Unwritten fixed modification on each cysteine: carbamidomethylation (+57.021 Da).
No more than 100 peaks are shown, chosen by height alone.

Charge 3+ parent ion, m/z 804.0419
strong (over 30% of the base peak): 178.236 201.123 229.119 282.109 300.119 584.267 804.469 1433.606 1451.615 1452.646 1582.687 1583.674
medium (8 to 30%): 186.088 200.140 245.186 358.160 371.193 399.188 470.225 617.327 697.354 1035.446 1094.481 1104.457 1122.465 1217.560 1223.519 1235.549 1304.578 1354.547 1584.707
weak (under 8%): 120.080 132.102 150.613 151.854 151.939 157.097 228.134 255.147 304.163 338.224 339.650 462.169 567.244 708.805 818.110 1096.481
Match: DIEEFYHTSISEMPSDVANLI - very likely, 90%
Modifications: none | Theoretical neutral mass: 2409.1046 Da | Intensity explained: 64% | Bond coverage: 9 of 20 | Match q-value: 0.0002 | Observed mass: 2409.104 Da | Stretches of unproven order: D1-I2, E4-T8, S11-E12, P14-N19
Labelled peaks:
132.102,y1
245.186,y2
229.119,b2
358.160,b3
1035.446,b8
1122.465,b9
1235.549,b10
1451.615,b12
1582.687,b13
1104.457,b9-H2O
1217.560,b10-H2O
1304.578,b11-H2O
1433.606,b12-H2O
201.123,a2
1094.481,a9
186.088,int. AN
200.140,int. NL-CO
228.134,int. NL
282.109,int. PSD-H2O
300.119,int. PSD
399.188,int. PSDV
470.225,int. PSDVA
584.267,int. PSDVAN
120.080,imm. F

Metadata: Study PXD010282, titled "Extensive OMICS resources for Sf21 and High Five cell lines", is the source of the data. Organisms in this study: Spodoptera frugiperda and Trichoplusia ni. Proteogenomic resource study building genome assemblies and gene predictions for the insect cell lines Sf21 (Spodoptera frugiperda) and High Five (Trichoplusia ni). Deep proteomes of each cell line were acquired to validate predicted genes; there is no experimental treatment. The sample: strain: High Five; material: cells; extract: tryptic peptides, high pH reversed-phase prefractionated; method: MaxQuant Andromeda peak list, HCD FTMS. The peptides result from digestion with trypsin. Fragments with a clear isotope pattern were recalculated as singly charged ions.